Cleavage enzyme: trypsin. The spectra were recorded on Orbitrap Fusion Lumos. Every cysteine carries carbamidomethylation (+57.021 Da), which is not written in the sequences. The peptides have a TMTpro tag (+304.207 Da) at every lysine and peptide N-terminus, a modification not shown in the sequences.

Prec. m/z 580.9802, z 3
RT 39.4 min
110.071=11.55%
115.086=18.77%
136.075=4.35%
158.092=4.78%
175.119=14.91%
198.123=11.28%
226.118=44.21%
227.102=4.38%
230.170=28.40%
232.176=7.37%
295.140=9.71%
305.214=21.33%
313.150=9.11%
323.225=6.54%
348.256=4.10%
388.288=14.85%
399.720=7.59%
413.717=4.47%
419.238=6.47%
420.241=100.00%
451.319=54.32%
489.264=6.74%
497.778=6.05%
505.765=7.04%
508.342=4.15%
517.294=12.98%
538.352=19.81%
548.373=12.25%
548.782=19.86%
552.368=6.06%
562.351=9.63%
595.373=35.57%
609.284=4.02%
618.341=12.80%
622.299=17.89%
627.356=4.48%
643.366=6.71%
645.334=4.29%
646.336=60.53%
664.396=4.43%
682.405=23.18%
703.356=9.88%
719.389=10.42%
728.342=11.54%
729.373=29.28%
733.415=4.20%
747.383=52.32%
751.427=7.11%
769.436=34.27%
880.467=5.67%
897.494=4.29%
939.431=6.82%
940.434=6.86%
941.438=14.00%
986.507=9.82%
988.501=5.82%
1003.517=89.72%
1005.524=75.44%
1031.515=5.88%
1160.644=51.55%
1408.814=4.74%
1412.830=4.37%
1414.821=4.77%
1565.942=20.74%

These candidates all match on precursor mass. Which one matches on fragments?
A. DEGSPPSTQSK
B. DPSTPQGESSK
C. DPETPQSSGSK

Select C (DPETPQSSGSK).

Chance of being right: 99%
Fragment matches: 198.123 = int(PQ-CO); 226.118 = int(PQ); 227.102 = int(PE); 295.140 = int(PQS-H2O); 305.214 = tag ion; 313.150 = int(PQS); 420.241 = b1; 451.319 = y1; 489.264 = y7-NH3(2+); 497.778 = y7(2+); 517.294 = b2; 538.352 = y2; 595.373 = y3; 618.341 = a3; 646.336 = b3; 664.396 = y4-H2O; 682.405 = y4; 719.389 = a4; 729.373 = b4-H2O; 747.383 = b4; 751.427 = y5-H2O; 769.436 = y5; 880.467 = y6-NH3; 897.494 = y6